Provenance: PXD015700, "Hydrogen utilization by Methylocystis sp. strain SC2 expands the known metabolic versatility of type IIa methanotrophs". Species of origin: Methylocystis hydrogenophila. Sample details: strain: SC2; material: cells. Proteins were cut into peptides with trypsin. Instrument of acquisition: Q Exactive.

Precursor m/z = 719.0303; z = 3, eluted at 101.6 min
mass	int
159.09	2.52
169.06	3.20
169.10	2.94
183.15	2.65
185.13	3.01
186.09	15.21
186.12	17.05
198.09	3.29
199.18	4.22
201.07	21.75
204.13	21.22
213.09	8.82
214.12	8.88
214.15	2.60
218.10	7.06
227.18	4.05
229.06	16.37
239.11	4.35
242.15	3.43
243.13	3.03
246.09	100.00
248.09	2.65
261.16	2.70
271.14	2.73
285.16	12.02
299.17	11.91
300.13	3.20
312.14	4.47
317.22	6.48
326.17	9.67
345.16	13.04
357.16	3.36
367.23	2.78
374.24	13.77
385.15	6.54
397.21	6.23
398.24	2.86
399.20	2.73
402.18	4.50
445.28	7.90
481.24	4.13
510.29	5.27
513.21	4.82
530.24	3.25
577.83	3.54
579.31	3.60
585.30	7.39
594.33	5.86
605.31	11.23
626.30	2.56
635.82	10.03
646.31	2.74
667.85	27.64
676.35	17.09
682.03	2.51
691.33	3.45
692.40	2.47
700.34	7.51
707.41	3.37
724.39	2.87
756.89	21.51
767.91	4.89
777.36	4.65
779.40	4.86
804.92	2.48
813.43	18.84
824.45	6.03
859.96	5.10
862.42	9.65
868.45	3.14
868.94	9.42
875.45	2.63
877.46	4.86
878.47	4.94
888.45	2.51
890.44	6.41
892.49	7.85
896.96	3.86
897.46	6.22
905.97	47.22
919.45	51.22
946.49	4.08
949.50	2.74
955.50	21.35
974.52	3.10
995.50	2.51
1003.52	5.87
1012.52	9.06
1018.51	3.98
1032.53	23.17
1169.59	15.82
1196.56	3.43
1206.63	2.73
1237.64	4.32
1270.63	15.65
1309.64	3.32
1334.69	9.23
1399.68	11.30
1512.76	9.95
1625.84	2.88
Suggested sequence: MNVGQILETHLGWAC[Carbamidomethyl]AGLGK, 99%
Mods: carbamidomethylation on C15 | Mass error: -1.1 ppm | Bonds covered: 18 of 19 | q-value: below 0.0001 | Observed mass: 2154.069 Da
Fragment assignments:
246.09  b2
919.45  y9
905.97  y17++
1032.53  y10
756.89  y14++
955.50  y18++
204.13  y2
813.43  y15++
676.35  y7
186.12  y2-H2O
229.06  b2-NH3
1169.59  y11
1270.63  y12
186.09  internal-GQ
374.24  y4
345.16  b3
285.16  internal-VGQ
299.17  internal-GQI
1399.68  y13
605.31  y6
635.82  y12++
1512.76  y14
862.42  y8
868.94  y16-NH3++
1012.52  y19++
214.12  internal-NV
445.28  y5
700.34  y13++
585.30  y11++
218.10  a2
385.15  b4-NH3
317.22  y3
897.46  y17-NH3++
1003.52  y19-H2O++
877.46  y16++
513.21  b5-NH3
402.18  b4
239.11  internal-TH
199.18  internal-IL-CO
481.24  internal-LETH
946.49  y18-H2O++
227.18  internal-IL
896.96  y17-H2O++
691.33  y13-H2O++
242.15  internal-QI
530.24  b5
868.45  y16-H2O++
243.13  internal-LE
1625.84  y15
398.24  internal-VGQI
271.14  internal-NVG
399.20  internal-NVGQ
214.15  internal-QI-CO
626.30  b6-NH3
159.09  imm(W)
804.92  y15-NH3++